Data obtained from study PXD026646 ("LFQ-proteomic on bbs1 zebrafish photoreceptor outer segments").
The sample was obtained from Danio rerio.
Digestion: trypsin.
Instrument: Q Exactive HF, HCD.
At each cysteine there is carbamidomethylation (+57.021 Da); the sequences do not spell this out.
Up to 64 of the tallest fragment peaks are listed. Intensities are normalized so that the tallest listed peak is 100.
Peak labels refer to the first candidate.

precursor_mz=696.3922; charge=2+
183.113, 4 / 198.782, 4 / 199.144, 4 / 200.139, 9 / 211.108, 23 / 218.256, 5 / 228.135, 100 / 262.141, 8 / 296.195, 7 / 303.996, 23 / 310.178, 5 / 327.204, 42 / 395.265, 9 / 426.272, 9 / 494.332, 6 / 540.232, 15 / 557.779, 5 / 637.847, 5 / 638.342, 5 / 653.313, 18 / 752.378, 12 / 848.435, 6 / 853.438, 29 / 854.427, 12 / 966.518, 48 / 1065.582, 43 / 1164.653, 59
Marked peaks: 228.135 is b(2) | 1164.653 is y(10) | 966.518 is y(8) | 1065.582 is y(9) | 327.204 is b(3) | 853.438 is y(7) | 211.108 is b(2)-NH3 | 653.313 is y(5) | 540.232 is y(4) | 752.378 is y(6) | 200.139 is a(2) | 426.272 is b(4) | 262.141 is y(2) | 638.342 is y(11)-NH3(2+) | 310.178 is b(3)-NH3 | 199.144 is internal VV
Best hit: VQVVITVLDYDK (0.99)
Molecular formula: C64H106N14O20
Calculated mass: 1390.7708 Da
Protein match: Synaptotagmin-1a isoform X1 (syt1a, A0AC58J6B9)
Organism: Danio rerio
Precursor neutral mass: 1390.770 Da